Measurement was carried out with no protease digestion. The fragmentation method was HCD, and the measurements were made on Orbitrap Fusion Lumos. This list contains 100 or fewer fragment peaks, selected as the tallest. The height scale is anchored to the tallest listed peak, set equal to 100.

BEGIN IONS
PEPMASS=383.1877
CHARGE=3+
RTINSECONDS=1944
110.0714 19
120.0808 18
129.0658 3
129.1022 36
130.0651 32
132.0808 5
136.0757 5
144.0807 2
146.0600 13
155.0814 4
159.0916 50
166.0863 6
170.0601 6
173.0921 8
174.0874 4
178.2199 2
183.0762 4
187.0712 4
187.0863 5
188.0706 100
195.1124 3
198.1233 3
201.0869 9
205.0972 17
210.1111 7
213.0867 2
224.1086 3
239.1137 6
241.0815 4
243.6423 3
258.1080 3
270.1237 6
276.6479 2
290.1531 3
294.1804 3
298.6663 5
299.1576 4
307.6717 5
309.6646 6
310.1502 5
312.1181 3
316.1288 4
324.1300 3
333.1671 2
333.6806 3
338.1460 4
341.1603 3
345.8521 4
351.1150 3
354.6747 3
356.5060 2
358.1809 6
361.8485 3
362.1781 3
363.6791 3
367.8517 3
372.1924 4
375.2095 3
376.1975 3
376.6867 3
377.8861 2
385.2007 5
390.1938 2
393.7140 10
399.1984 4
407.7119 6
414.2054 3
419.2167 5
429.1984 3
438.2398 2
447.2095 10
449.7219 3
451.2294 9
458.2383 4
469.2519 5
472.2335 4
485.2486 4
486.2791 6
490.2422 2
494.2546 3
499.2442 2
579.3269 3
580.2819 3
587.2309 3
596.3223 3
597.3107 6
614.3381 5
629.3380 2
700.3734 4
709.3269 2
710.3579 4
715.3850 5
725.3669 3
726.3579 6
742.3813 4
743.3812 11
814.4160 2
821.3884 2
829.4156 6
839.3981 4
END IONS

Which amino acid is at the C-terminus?
Tryptophan (W).

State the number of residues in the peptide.
Residues: 9.

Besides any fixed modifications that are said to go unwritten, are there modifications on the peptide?
No reportable modification.

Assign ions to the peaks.
159.09 W immonium, 174.09 a2, 187.09 y1-H2O, 205.10 y1, 243.64 b4^2, 298.67 b5-H2O^2, 299.16 b5-NH3^2, 307.67 b5^2, 316.13 y2-H2O, 341.16 b3-NH3, 358.18 b3, 363.68 b6-NH3^2, 372.19 b6^2, 399.20 b7-NH3^2, 407.71 b7^2, 469.25 b4-NH3, 472.23 b8^2, 486.28 b4, 596.32 b5-H2O, 597.31 b5-NH3, 614.34 b5, 715.39 a6, 725.37 b6-H2O, 726.36 b6-NH3, 743.38 b6, 814.42 b7

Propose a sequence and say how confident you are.
NSRKQEAEW
Assignment confidence: 0.99
Lower-ranked matches: none

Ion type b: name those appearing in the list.
b3, b4, b5, b6, b7 and b8.